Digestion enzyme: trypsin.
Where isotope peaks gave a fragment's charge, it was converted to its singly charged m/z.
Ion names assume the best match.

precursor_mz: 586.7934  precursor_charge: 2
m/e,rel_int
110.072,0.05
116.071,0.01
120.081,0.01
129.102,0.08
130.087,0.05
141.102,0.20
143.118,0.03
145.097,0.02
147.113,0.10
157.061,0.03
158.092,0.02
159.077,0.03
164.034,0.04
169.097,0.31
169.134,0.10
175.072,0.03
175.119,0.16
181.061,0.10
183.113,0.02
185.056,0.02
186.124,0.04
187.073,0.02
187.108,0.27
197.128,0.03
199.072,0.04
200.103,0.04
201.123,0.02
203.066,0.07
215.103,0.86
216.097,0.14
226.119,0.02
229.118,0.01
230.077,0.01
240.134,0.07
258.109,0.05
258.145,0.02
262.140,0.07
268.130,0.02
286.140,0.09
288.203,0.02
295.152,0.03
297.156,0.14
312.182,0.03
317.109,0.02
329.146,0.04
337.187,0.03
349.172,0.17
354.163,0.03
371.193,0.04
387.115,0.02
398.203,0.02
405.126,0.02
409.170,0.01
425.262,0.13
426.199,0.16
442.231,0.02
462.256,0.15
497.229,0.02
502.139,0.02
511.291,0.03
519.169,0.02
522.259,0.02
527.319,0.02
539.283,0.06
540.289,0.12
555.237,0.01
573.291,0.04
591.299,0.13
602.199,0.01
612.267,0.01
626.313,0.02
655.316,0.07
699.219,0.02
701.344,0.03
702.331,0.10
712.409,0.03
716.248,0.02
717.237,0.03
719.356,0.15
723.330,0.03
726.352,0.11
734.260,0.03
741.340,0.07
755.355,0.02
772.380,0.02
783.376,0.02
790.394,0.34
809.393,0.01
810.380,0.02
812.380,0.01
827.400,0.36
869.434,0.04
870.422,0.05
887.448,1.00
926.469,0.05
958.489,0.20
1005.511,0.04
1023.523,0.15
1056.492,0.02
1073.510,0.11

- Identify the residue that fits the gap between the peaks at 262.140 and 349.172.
  It works out to 87.032, which fits serine (S) (residue mass 87.032).

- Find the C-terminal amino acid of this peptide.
  Lysine [K].

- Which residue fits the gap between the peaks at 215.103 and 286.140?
  The two peaks differ by 71.037; this matches alanine (A), residue mass 71.037.

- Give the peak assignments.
  129.102 = y1-H2O, 130.087 = y1-NH3, 141.102 = internal-AP-CO, 147.113 = y1, 159.077 = internal-DA-CO, 169.097 = internal-AP, 175.072 = internal-SD-CO, 183.113 = internal-LS-H2O, 185.056 = internal-SD-H2O, 187.073 = internal-DA, 187.108 = a2, 200.103 = internal-AQ, 201.123 = internal-LS, 203.066 = internal-SD, 215.103 = b2, 240.134 = internal-APA, 258.109 = internal-QE, 258.145 = a3, 262.140 = y2, 268.130 = b3-H2O, 286.140 = b3, 297.156 = internal-PAQ, 329.146 = internal-AQE, 349.172 = y3, 371.193 = internal-QEL, 426.199 = internal-PAQE, 442.231 = internal-AQEL, 462.256 = y4, 539.283 = internal-PAQEL, 573.291 = y5-H2O, 591.299 = y5, 626.313 = internal-PAQELS, 701.344 = y6-H2O, 702.331 = y6-NH3, 719.356 = y6, 772.380 = y7-H2O, 790.394 = y7, 869.434 = y8-H2O, 870.422 = y8-NH3, 887.448 = y8, 958.489 = y9, 1056.492 = y10-NH3, 1073.510 = y10

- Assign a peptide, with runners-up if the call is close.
  VDAPAQELSDK (0.99)

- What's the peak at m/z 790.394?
  Peak at m/z 790.394, assigned y7: the last 7 residues (AQELSDK), charge 1+.